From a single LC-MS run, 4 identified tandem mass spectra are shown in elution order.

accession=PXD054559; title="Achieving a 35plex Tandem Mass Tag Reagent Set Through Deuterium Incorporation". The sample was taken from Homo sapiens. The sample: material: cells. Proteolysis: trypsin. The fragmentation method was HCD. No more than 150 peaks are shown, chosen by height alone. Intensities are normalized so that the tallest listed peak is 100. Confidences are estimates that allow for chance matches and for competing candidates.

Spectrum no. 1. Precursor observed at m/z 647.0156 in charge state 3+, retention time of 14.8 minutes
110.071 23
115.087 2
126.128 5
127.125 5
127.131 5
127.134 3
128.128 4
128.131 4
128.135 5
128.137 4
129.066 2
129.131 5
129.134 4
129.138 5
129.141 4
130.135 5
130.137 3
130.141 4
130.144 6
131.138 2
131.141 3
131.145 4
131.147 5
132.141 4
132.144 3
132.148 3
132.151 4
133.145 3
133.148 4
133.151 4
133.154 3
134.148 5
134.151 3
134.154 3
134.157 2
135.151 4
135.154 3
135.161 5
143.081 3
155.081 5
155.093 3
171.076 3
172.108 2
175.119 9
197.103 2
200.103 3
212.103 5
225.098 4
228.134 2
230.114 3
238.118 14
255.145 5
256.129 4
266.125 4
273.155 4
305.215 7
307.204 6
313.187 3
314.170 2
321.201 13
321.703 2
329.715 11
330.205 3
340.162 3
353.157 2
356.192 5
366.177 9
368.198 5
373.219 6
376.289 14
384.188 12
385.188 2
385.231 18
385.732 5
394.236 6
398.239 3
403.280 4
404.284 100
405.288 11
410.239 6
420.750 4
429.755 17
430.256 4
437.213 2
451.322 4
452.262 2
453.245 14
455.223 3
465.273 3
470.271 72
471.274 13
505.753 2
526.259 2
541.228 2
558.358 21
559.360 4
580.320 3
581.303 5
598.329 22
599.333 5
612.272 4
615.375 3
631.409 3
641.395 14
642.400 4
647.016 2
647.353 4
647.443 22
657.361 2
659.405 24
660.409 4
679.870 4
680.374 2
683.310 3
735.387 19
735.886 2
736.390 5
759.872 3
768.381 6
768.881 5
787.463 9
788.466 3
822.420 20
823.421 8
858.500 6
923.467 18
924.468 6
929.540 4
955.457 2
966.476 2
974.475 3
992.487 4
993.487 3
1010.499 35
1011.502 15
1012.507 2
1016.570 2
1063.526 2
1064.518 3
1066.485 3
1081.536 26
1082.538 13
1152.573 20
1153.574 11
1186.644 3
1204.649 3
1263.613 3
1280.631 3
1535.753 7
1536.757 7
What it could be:
  (+304.21)-VPGTQAASTSHQPPTR (near certain)
Molecular formula: C76[13C]7H136N24[15N]2O27; Mass error: +0.3 ppm; Residues the ladder does not order: P2-G3, P14-T15
Identified fragments: b1 (404.284); y4 (470.271); y9 (1010.499); y10 (1081.536); b4 (659.405); immonium H (110.071); y5 (598.329); b3 (558.358); y11 (1152.573); y7 (822.420); y6 (735.387); y8 (923.467); y9 M+1 (1011.502); b4-H2O (641.395); y4-NH3 (453.245); a1 (376.289); internal PGT-H2O (238.118); y10 M+1 (1082.538); y4 M+1 (471.274); internal PGTQ (384.188); y11 M+1 (1153.574); b1 M+1 (405.288); y1 (175.119); b5 (787.463); y7 M+1 (823.421); tag ion (305.215); y15 (1535.753); y15 M+1 (1536.757); y8 M+1 (924.468); y15++ (768.381); b6 (858.500); tag reporter (130.144); y3 (373.219); y3-NH3 (356.192); y6 M+1 (736.390); internal TQ-H2O (212.103); y15++ M+1 (768.881); tag reporter (127.131); tag reporter (134.148); tag reporter (127.125); tag reporter (126.128); y5 M+1 (599.333); tag reporter (128.135); tag reporter (130.135); y5-NH3 (581.303); tag reporter (135.161); internal PG (155.081); tag reporter (129.138); tag reporter (131.147); tag reporter (129.131); y6++ (368.198); b4 M+1 (660.409); internal SH (225.098); tag reporter (129.141); tag reporter (130.141); b7 (929.540); tag reporter (135.151); tag reporter (129.134); b3 M+1 (559.360); internal PGT (256.129); internal HQ (266.125); tag reporter (133.148); b4-H2O M+1 (642.400); tag reporter (128.137); tag reporter (132.151); tag reporter (133.151); tag reporter (128.128); tag reporter (128.131); tag reporter (131.145); p+++ M+1 (647.353); y9-H2O (992.487); tag reporter (132.141); tag reporter (132.148); tag reporter (131.141); internal TQ (230.114); tag reporter (127.134); b10 (1204.649); y12 (1280.631); tag reporter (130.137); internal PGTQA (455.223); a4 (631.409); tag reporter (134.151); tag reporter (133.145); internal QA (200.103); y10-NH3 (1064.518); tag reporter (133.154); tag reporter (134.154); tag reporter (132.144); y9-H2O M+1 (993.487); internal AA (143.081); tag reporter (135.154); y15-NH3++ (759.872); b5 M+1 (788.466); y12-NH3 (1263.613); y5-H2O (580.320); b10-H2O (1186.644); y4-H2O (452.262); internal SHQ (353.157); internal PGTQAA (526.259); tag reporter (134.157); y9++ (505.753); internal PGTQ M+1 (385.188); y10-H2O (1063.526); internal QA-CO (172.108); tag reporter (131.138); internal SH-CO (197.103); b8 (1016.570); internal AA-CO (115.087); p+++ (647.016); y9 M+2 (1012.507)

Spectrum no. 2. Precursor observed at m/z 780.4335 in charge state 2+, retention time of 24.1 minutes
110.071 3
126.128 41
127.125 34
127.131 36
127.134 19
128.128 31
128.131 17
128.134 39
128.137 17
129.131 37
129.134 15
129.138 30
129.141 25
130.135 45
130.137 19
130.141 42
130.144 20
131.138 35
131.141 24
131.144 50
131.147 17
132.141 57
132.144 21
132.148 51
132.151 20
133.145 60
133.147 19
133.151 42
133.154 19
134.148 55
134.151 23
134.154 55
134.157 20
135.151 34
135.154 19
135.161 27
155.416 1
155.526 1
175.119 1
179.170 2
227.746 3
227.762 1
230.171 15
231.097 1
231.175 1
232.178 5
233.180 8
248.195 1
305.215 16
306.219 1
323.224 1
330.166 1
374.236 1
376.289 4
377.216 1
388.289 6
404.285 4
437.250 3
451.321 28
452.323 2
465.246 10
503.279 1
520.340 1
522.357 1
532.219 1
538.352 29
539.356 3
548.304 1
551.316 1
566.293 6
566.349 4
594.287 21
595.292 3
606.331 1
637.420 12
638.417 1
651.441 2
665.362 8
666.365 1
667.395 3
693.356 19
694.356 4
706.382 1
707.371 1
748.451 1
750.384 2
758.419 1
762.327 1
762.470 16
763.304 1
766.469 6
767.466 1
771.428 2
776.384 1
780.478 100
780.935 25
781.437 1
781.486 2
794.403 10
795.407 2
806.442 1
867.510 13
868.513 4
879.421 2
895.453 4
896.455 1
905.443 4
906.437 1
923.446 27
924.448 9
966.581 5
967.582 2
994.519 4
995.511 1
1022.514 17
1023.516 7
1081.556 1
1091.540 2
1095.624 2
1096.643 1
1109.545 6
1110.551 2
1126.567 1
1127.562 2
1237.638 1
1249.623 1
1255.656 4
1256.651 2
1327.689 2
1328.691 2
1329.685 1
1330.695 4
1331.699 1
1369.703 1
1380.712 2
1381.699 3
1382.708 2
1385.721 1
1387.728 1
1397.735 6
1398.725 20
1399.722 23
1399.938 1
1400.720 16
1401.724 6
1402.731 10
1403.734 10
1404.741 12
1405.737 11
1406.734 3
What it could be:
  (+304.21)-C(+57.02)EVTEVSK(+304.21) (near certain)
Molecular formula: C54[13C]14H116N12[15N]4O22S; Mass error: +0.2 ppm; Residues the ladder does not order: none
Identified fragments: tag reporter (133.145); tag reporter (132.141); tag reporter (134.148); tag reporter (134.154); tag reporter (132.148); tag reporter (131.144); tag reporter (130.135); tag reporter (133.151); tag reporter (130.141); tag reporter (126.128); tag reporter (128.134); tag reporter (129.131); tag reporter (127.131); tag reporter (131.138); tag reporter (135.151); tag reporter (127.125); tag reporter (128.128); tag reporter (129.138); y2 (538.352); y1 (451.321); tag reporter (135.161); b5 (923.446); tag reporter (129.141); tag reporter (131.141); tag reporter (134.151); tag reporter (132.144); b2 (594.287); tag reporter (132.151); tag reporter (130.144); tag reporter (134.157); tag reporter (130.137); tag reporter (127.134); tag reporter (133.147); tag reporter (133.154); tag reporter (135.154); b3 (693.356); tag reporter (128.137); b6 (1022.514); tag reporter (131.147); tag reporter (128.131); tag ion (305.215); tag reporter (129.134); y5 (867.510); y3 (637.420); b1 (465.246); b4 (794.403); b5 M+1 (924.448); a3 (665.362); b6 M+1 (1023.516); y4 (766.469); b7 (1109.545); a2 (566.293); y6 (966.581); b3 M+1 (694.356); a5 (895.453); a6 (994.519); y5 M+1 (868.513); b5-H2O (905.443); b2 M+1 (595.292); y2 M+1 (539.356); a1 (437.250); p-H2O++ (771.428); y7 (1095.624); b4 M+1 (795.407); y1 M+1 (452.323); b7 M+1 (1110.551); y6 M+1 (967.582); b7-H2O (1091.540); internal TE (231.097); y4-H2O (748.451); internal EVT (330.166); y2-H2O (520.340); y4 M+1 (767.466); a5 M+1 (896.455); tag ion M+1 (306.219); a3 M+1 (666.365); a7 (1081.556)

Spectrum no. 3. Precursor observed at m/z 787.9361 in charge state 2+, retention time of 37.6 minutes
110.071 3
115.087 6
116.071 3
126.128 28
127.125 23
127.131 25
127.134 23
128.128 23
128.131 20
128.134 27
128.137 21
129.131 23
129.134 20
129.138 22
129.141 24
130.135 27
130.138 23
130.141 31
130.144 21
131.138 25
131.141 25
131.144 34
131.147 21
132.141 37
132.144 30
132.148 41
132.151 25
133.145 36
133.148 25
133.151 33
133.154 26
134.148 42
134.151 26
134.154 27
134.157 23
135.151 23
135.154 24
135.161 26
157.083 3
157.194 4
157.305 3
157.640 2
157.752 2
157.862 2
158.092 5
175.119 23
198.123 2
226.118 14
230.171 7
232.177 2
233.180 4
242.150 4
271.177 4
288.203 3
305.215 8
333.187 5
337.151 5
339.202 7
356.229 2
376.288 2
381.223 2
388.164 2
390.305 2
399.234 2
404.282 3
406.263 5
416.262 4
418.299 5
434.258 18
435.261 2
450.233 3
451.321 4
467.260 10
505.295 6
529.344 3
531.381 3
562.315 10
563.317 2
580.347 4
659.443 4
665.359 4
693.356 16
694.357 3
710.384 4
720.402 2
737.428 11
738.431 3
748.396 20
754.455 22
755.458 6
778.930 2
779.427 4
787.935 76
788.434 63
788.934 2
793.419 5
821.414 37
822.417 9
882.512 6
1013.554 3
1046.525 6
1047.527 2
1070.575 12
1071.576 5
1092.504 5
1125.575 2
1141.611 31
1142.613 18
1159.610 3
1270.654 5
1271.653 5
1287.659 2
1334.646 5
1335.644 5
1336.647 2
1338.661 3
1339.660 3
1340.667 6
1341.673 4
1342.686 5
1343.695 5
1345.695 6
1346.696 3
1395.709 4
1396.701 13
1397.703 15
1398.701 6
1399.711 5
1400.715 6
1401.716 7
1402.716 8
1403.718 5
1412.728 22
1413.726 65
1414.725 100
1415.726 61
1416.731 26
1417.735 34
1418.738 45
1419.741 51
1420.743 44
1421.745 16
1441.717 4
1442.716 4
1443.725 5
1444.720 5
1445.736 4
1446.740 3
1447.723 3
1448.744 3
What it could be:
  (+304.21)-EAGMQPQLQIR (near certain)
Molecular formula: C61[13C]7H116N18[15N]2O20S; Mass error: +0.3 ppm; Residues the ladder does not order: P6-Q7
Identified fragments: p++ (787.935); p++ M+1 (788.434); tag reporter (134.148); tag reporter (132.148); b5 (821.414); tag reporter (132.141); tag reporter (133.145); tag reporter (131.144); tag reporter (133.151); tag reporter (130.141); y10 (1141.611); tag reporter (132.144); tag reporter (126.128); tag reporter (130.135); tag reporter (134.154); tag reporter (128.134); tag reporter (135.161); tag reporter (133.154); tag reporter (134.151); tag reporter (132.151); tag reporter (127.131); tag reporter (131.141); tag reporter (133.148); tag reporter (131.138); tag reporter (129.141); tag reporter (135.154); tag reporter (127.125); tag reporter (128.128); tag reporter (127.134); tag reporter (134.157); tag reporter (130.138); y1 (175.119); tag reporter (135.151); tag reporter (129.131); tag reporter (129.138); y6 (754.455); tag reporter (131.147); tag reporter (130.144); tag reporter (128.137); tag reporter (128.131); tag reporter (129.134); b1 (434.258); y10 M+1 (1142.613); b4 (693.356); y9 (1070.575); y6-NH3 (737.428); b3 (562.315); internal QPQL (467.260); b5 M+1 (822.417); tag ion (305.215); internal PQL (339.202); y7 (882.512); b2 (505.295); b7 (1046.525); y6 M+1 (755.458); a5 (793.419); y9 M+1 (1071.576); y1-NH3 (158.092); a1 (406.263); y2-NH3 (271.177); y3 (416.262); a4 (665.359); p-NH3++ (779.427); internal PQLQI (580.347); y4 (529.344); y6-NH3 M+1 (738.431); y8 (1013.554); b4 M+1 (694.357); y2 (288.203); b8 (1159.610); p-H2O++ (778.930); b9 (1287.659); y3-NH3 (399.234); b3 M+1 (563.317); internal AGMQ (388.164); b7 M+1 (1047.527); p++ M+2 (788.934); b1 M+1 (435.261)

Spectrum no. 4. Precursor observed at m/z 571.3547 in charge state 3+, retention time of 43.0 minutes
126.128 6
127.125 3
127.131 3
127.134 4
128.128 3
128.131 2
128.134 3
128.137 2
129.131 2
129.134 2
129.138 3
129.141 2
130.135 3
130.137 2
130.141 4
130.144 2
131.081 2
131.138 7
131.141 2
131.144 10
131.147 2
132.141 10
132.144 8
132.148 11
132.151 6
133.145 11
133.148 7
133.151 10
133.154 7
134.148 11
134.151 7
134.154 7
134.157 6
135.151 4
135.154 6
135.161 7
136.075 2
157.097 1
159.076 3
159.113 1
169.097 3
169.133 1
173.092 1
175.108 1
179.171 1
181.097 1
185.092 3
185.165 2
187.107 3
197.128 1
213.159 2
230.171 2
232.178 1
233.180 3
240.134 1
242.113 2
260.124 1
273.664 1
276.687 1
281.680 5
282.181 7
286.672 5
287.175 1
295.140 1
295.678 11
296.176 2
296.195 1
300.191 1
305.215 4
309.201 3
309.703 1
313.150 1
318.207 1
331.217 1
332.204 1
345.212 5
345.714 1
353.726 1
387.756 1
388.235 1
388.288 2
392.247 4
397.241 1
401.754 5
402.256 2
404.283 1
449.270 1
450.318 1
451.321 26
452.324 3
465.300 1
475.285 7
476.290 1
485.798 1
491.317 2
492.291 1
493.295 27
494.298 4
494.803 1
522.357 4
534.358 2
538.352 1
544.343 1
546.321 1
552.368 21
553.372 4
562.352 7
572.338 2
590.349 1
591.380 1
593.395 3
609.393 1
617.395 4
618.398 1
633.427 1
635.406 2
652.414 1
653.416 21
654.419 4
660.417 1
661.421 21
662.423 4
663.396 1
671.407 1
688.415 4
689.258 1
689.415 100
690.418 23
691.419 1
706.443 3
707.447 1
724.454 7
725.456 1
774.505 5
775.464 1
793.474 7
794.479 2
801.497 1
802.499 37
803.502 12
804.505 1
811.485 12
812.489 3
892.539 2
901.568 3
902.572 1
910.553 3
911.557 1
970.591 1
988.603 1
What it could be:
  (+304.21)-STPVIVSATTK(+304.21) (near certain)
Molecular formula: C64[13C]14H136N14[15N]4O23; Mass error: +2.7 ppm; Residues the ladder does not order: none
Identified fragments: b4 (689.415); b5 (802.499); b2 (493.295); y1 (451.321); b4 M+1 (690.418); y3 (653.416); y2 (552.368); a4 (661.421); y5 (811.485); b5 M+1 (803.502); tag reporter (132.148); tag reporter (134.148); tag reporter (133.145); tag reporter (133.151); tag reporter (132.141); tag reporter (131.144); tag reporter (132.144); a3 (562.352); tag reporter (133.154); internal IVS-H2O (282.181); tag reporter (134.151); tag reporter (131.138); y5-H2O (793.474); y4 (724.454); b2-H2O (475.285); tag reporter (134.154); tag reporter (133.148); tag reporter (135.161); tag reporter (132.151); tag reporter (135.154); tag reporter (134.157); tag reporter (126.128); a5 (774.505); tag reporter (127.134); tag reporter (135.151); y3 M+1 (654.419); b1 (392.247); y2 M+1 (553.372); a4 M+1 (662.423); tag ion (305.215); tag reporter (130.141); b2 M+1 (494.298); internal VS-H2O (169.097); tag reporter (130.135); b6 (901.568); tag reporter (128.134); y4-H2O (706.443); y1 M+1 (452.324); tag reporter (127.131); y5 M+1 (812.489); tag reporter (129.138); internal VS (187.107); tag reporter (127.125); tag reporter (128.128); internal SA (159.076); y6 (910.553); tag reporter (129.131); internal VI-CO (185.165); internal SA-CO (131.081); tag reporter (130.144); tag reporter (130.137); tag reporter (131.147); y2-H2O (534.358); tag reporter (129.134); tag reporter (129.141); tag reporter (131.141); y3-H2O (635.406); tag reporter (128.137); y5-H2O M+1 (794.479); tag reporter (128.131); internal SAT-H2O (242.113); y6-H2O (892.539); internal VI (213.159); internal SAT (260.124); b7-H2O (970.591); y4-H2O++ (353.726); internal PV (197.128); y4 M+1 (725.456); y5-H2O++ (397.241); b6 M+1 (902.572); b4 M+2 (691.419); internal VS-CO (159.113); internal AT (173.092); a2 (465.300); internal PV-CO (169.133); b2-H2O M+1 (476.290); internal IVS (300.191); y3-H2O++ (318.207); b7 (988.603); y4-H2O M+1 (707.447); b4-H2O (671.407); y2++ (276.687); y6 M+1 (911.557); b5 M+2 (804.505); b3 (590.349)